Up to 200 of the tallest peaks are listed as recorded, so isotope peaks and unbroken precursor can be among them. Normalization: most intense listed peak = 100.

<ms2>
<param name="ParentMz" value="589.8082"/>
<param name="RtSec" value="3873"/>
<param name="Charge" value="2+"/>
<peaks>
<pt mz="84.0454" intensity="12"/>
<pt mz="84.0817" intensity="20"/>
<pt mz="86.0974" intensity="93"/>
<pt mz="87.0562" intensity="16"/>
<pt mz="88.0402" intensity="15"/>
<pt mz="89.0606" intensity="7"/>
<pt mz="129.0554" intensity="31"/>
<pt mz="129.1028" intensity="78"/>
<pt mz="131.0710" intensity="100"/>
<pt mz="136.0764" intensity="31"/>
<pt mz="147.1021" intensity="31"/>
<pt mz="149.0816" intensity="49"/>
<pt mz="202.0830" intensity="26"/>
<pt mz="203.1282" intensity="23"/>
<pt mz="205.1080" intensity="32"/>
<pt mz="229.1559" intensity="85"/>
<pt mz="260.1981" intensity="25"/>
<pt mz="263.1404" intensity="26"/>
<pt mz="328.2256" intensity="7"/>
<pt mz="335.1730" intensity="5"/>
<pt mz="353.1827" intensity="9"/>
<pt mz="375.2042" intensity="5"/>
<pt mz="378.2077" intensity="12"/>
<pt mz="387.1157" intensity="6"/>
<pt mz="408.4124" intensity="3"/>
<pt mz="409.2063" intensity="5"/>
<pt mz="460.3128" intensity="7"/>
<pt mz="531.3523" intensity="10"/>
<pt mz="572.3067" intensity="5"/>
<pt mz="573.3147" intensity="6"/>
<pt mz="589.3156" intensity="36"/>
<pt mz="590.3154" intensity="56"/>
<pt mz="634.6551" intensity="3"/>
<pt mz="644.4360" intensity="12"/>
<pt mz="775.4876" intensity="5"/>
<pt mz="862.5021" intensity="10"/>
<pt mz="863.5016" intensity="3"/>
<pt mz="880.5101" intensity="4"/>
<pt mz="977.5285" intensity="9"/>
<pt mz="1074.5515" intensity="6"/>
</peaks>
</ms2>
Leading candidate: NSDSMIASLKI (high)
Mods: none; Formula: C49H87N13O18S; Protein's organism: Plasmodium falciparum; Measured neutral mass: 1177.602 Da
Assigned peaks:
mz,ion
260.1981,y2
460.3128,y4
531.3523,y5
644.4360,y6
775.4876,y7
862.5021,y8
977.5285,y9
202.0830,b2
387.1157,b4-NH3
87.0562,a1
84.0817,Imm-K-NH3
86.0974,Imm-L/I
88.0402,Imm-D
863.5016,y8 M+1

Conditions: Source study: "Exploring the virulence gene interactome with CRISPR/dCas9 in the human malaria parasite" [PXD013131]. Taxonomy: Plasmodium falciparum 3D7. The sample: strain: 3D7. Digestion of the proteins employed trypsin. Spectra were recorded on Q Exactive HF-X using HCD fragmentation.